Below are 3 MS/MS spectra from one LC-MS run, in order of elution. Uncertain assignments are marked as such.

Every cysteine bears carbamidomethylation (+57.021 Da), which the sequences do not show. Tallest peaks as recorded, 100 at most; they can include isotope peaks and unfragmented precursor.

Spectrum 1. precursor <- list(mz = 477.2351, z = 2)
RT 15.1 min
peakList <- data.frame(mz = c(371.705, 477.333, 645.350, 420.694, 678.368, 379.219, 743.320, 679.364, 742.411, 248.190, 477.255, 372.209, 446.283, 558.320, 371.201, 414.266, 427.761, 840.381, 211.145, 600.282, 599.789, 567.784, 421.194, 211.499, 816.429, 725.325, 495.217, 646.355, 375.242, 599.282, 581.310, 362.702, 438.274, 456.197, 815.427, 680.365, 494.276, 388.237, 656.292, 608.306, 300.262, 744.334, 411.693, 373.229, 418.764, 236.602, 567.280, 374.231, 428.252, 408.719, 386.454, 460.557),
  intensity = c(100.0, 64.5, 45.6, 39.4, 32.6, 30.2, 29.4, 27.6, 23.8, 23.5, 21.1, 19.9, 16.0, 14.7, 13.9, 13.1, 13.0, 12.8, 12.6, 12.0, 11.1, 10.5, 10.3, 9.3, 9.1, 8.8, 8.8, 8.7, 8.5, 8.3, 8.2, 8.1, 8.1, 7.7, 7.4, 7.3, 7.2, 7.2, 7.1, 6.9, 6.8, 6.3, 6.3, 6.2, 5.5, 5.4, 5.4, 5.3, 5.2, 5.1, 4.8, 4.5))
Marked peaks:
211.145  b2+
248.190  y2+
371.705  y8-H3PO4++
372.209  y8-H3PO4++ M+1
411.693  y8-H2O++
414.266  y4-H3PO4+
420.694  y8++
421.194  y8++ M+1
428.252  precursor-H3PO4++
495.217  y4-NH3+
558.320  y6-H3PO4+
599.282  y5+
608.306  b7-H3PO4+
645.350  y7-H3PO4+
646.355  y7-H3PO4+ M+1
656.292  y6+
725.325  y7-H2O+
742.411  y8-H3PO4+
743.320  y7+
840.381  y8+
Best candidate: LPSGSPS(ph)PK(+4) [85%]; alternatively LPSGS(ph)PSPK(+4) [15%]
Modified residues: phosphorylation on S7 and a SILAC label on K9 | Elemental formula: C38H61[2H]4N10O16P

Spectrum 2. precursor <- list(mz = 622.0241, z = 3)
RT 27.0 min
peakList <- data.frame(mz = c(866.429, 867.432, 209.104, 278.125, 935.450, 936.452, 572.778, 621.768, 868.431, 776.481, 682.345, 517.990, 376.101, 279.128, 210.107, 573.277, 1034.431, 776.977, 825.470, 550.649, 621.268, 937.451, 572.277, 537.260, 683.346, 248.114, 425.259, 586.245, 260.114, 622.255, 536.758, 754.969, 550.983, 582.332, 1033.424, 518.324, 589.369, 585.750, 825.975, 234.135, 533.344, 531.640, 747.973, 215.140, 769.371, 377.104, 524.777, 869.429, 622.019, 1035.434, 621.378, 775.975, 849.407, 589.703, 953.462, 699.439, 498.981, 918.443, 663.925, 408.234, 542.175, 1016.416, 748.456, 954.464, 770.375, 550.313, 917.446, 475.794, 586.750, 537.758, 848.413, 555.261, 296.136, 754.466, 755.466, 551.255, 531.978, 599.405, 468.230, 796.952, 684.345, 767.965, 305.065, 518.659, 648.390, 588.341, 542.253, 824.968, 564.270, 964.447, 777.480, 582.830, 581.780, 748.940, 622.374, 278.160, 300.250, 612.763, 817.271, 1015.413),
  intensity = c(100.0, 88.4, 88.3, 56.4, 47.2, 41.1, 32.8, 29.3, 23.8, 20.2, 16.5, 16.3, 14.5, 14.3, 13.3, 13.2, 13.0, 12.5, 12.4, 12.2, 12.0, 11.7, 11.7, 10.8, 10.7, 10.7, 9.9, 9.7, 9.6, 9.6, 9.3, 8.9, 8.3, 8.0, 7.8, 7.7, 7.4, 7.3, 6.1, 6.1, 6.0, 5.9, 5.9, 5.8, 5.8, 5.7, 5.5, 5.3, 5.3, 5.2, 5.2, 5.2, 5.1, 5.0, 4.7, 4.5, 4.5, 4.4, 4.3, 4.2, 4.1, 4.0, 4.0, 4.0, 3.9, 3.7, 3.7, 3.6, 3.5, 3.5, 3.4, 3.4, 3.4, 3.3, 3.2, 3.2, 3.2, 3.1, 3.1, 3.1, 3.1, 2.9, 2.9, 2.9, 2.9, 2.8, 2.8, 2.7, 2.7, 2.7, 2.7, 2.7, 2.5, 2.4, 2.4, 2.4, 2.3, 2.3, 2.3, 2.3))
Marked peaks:
215.140  b2+
531.640  y13+++
531.978  y13+++ M+1
533.344  y9-H3PO4++
550.649  y14+++
550.983  y14+++ M+1
582.332  y9++
582.830  y9++ M+1
588.341  y15+++
589.369  precursor-H3PO4+++
589.703  precursor-H3PO4+++ M+1
599.405  y10-H3PO4++
648.390  y10++
663.925  y11-H3PO4++
699.439  y12-H3PO4++
747.973  y13-H3PO4++
776.481  y14-H3PO4++
776.977  y14-H3PO4++ M+1
777.480  y14-H3PO4++ M+2
796.952  y13++
825.470  y14++
825.975  y14++ M+1
Best candidate: TLGPAEK(+4)PPLR(+6)R(+6)S(ph)PSR(+6) [50%]; alternatively TLGPAEK(+4)PPLR(+6)R(+6)SPS(ph)R(+6) [35%]

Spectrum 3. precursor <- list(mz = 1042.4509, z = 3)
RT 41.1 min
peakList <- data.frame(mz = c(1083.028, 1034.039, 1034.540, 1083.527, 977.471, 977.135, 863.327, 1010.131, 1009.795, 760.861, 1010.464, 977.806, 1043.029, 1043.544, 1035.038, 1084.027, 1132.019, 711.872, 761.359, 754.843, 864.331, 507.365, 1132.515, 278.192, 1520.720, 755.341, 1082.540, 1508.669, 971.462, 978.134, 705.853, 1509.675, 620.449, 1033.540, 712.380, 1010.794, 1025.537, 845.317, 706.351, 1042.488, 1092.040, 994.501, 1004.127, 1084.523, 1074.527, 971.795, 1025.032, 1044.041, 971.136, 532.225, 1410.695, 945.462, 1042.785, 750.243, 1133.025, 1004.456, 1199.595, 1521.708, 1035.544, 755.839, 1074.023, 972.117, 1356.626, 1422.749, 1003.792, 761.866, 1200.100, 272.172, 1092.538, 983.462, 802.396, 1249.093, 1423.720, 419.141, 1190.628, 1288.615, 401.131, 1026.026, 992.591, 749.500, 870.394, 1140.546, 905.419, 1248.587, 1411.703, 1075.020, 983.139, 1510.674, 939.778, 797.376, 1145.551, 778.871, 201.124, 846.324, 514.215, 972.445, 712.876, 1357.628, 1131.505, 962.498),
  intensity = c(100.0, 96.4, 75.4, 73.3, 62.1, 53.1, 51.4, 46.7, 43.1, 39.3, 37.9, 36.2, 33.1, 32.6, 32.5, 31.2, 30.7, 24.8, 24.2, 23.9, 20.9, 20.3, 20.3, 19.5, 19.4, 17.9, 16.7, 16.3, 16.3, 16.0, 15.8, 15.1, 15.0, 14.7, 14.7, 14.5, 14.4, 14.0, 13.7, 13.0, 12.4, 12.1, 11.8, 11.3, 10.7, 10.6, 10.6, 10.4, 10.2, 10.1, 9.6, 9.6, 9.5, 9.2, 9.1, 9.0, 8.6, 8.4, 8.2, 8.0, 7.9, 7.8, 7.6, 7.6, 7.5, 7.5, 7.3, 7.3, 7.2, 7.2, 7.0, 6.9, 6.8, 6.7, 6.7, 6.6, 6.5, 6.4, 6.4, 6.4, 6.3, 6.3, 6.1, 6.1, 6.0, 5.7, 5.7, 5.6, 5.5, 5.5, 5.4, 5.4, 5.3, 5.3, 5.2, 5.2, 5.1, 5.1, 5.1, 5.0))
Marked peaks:
201.124  b2+
278.192  y2+
419.141  SDSE internal
507.365  y4+
514.215  b5-H2O+
532.225  b5+
620.449  y5+
749.500  y6+
845.317  b8-H2O+
846.324  b8-H2O+ M+1
863.327  b8+
864.331  b8+ M+1
1009.795  precursor-H3PO4+++
1010.131  precursor-H3PO4+++ M+1
1010.464  precursor-H3PO4+++ M+2
1010.794  precursor-H3PO4+++ M+3
1083.028  y18-H3PO4++
1083.527  y18-H3PO4++ M+1
1084.027  y18-H3PO4++ M+2
1084.523  y18-H3PO4++ M+3
1132.019  y18++
1132.515  y18++ M+1
1133.025  y18++ M+2
1140.546  y19-H3PO4++
1248.587  y21-H3PO4++
1249.093  y21-H3PO4++ M+1
1288.615  y10+
1356.626  b12+
1357.628  b12+ M+1
Best candidate: ISDSESEDPPR(+6)HQAS(ph)DS(ph)ENEELPK(+4)PR(+6) [99%]
Modified residues: a heavy SILAC label on R11, phosphorylation on S15, phosphorylation on S17, a SILAC label on K24 and a heavy SILAC label on R26 | Elemental formula: C108[13C]12H187[2H]4N37O56P2

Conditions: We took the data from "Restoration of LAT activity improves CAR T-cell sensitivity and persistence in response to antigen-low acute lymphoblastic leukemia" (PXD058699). Sampled organism(s): Homo sapiens. Experimental condition: strain: Jurkat (CD22BBz CAR clone) co-incubated with NALM6; material: cells; time: 15 min co-incubation; extract: phosphopeptides (TiO2 and Fe-NTA enrichment); fraction: high pH fraction 5. Digested with trypsin. Data were collected with HCD fragmentation on Q Exactive HF-X.